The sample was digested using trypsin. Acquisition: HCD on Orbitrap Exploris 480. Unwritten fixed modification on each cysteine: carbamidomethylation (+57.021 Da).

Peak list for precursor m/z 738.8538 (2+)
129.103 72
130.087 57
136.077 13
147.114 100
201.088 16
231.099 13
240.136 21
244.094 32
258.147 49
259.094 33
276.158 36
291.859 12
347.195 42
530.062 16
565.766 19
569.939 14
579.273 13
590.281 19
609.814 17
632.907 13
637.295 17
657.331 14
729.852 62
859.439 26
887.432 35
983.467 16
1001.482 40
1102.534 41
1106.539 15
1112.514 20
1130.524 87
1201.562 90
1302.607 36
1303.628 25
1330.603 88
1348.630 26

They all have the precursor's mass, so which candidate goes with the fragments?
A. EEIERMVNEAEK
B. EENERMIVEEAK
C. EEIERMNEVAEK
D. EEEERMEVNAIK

Chosen: A (EEIERMVNEAEK). Matching the b and y ions to the spectrum gives 13 for A, 8 for B, 10 for C and 4 for D.

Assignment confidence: 99%
Ion assignments:
mz,ion
129.103,y1-H2O+
130.087,y1-NH3+
147.114,y1+
201.088,int(EA)
231.099,a2+
244.094,int(NE)
258.147,y2-H2O+
259.094,b2+
276.158,y2+
347.195,y3+
565.766,b9++
590.281,y5+
609.814,y10++
657.331,b5+
729.852,prec-H2O++
859.439,a7+
887.432,b7+
983.467,b8-H2O+
1001.482,b8+
1102.534,a9+
1112.514,b9-H2O+
1130.524,b9+
1201.562,b10+
1302.607,a11+
1330.603,b11+